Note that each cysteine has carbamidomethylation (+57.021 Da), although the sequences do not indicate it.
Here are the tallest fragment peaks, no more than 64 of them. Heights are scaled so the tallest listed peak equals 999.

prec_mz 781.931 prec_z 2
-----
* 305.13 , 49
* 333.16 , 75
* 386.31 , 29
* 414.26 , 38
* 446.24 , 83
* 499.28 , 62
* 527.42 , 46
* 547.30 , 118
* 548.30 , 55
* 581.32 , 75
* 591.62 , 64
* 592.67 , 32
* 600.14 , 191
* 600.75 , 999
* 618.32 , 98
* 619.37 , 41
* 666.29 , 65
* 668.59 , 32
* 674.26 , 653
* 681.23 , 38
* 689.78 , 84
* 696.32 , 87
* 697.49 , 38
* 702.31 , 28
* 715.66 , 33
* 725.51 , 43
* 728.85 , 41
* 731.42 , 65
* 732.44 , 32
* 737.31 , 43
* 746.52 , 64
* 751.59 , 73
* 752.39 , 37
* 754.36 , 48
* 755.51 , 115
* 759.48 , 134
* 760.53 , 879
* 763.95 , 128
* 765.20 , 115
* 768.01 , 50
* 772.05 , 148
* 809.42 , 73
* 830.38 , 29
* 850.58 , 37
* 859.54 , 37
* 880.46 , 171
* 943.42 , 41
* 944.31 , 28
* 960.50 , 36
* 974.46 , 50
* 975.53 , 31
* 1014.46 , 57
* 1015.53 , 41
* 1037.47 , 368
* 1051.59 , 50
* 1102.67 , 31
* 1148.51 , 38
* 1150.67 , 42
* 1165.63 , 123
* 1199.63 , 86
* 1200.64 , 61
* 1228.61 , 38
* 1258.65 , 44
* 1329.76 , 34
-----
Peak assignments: [(880.46, "y8"), (1165.63, "y10"), (696.32, "y6"), (689.78, "y12++"), (581.32, "y5"), (809.42, "y7"), (666.29, "b6-NH3"), (1051.59, "y9"), (305.13, "y3"), (754.36, "b7"), (1258.65, "b11"), (725.51, "y13++"), (737.31, "b7-NH3"), (697.49, "y6 isotope"), (1148.51, "y10-NH3"), (1329.76, "b12")]
Possible peptides:
* IANVNK(+43.01)ALDYIASK, 0.40
* anything else, 0.60

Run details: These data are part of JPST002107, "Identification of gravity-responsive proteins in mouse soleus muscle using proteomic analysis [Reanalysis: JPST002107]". The origin of the sample is Mus musculus. Sample conditions: strain: C57BL/6J; material: soleus muscle; treatment: hindlimb unloading. The protease here was trypsin. Instrument used: LTQ Orbitrap Elite. Expect fragment mass errors of up to 0.5 m/z.